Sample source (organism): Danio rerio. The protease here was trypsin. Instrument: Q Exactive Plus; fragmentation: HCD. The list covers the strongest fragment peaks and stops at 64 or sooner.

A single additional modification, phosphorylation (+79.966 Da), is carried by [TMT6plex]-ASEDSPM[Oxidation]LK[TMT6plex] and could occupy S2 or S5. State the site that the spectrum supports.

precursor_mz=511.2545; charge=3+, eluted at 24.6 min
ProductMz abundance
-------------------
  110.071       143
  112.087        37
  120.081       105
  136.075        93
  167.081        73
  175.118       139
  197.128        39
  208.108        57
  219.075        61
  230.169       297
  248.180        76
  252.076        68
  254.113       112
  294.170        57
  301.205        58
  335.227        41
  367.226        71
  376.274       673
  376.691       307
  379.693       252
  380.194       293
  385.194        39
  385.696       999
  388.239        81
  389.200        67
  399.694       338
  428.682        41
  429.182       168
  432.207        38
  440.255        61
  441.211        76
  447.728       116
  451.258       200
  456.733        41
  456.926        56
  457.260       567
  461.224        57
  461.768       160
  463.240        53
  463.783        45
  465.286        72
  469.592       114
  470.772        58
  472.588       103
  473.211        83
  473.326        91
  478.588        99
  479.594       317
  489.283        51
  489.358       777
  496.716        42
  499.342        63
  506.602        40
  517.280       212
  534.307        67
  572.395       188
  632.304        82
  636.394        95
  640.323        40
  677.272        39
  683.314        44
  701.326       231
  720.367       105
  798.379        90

The site of modification is S5; the peptide is [TMT6plex]-ASEDS[Phospho]PM[Oxidation]LK[TMT6plex]. A modification at S5 accounts for b2 at 388.239, b3 at 517.280 and b4 at 632.304, whereas one at S2 does not.

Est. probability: 0.99
Peak annotations: 376.274 is y1 | 489.358 is y2 | 636.394 is y3 | 367.226 is y4(2+) | 301.205 is b1 | 388.239 is b2 | 517.280 is b3 | 632.304 is b4 | 572.395 is y3-CH4SO | 335.227 is y4-CH4SO(2+) | 701.326 is b5-H3PO4 | 798.379 is b6-H3PO4 | 489.283 is a3 | 478.588 is prec-H3PO4(3+) | 230.169 is whole tag